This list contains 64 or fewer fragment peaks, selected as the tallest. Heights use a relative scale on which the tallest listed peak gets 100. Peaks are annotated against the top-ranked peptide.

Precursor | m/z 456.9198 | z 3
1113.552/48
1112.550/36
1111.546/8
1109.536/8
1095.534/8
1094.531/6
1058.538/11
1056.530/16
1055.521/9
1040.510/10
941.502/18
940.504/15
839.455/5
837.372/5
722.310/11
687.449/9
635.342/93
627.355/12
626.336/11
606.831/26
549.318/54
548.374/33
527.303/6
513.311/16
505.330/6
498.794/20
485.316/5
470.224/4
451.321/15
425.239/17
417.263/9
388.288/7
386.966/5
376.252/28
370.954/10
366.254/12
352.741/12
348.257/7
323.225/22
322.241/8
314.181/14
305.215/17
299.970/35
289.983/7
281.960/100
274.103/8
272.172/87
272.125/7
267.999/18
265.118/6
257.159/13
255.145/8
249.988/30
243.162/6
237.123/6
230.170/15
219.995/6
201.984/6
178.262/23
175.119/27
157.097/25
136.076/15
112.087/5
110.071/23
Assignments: 451.321 [y1], 548.374 [y2], 352.741 [y3²⁺], 417.263 [y4²⁺], 498.794 [y5²⁺], 549.318 [y6²⁺], 606.831 [y7²⁺], 635.342 [y8²⁺], 157.097 [b2], 272.125 [b3], 687.449 [y3-NH3], 626.336 [y8-H2O²⁺], 274.103 [GDT internal], 112.087 [imm(R-NH3)], 136.076 [imm(Y)], 305.215 [intact tag]
Interpretation: VGDTYERPK(tmtpro)
Conf.: confident
PTMs: a TMTpro tag on K9
Calculated monoisotopic mass: 1367.7370 Da
Precursor mass error: +0.4 ppm
Bonds covered: 8 of 8
Protein match: Fibronectin (Fn1, P11276)
Protein positions: 109-117
Species: Mus musculus
Observed mass: 1367.738 Da
Order taken from the database: none

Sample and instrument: Sample source (organism): Mus musculus. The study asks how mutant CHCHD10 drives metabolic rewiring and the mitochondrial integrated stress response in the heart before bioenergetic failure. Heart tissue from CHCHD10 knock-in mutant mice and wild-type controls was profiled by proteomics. Conditions of this sample: material: heart. The proteins underwent trypsin digestion. The measurements used Orbitrap Fusion Lumos as the mass spectrometer and HCD for fragmentation.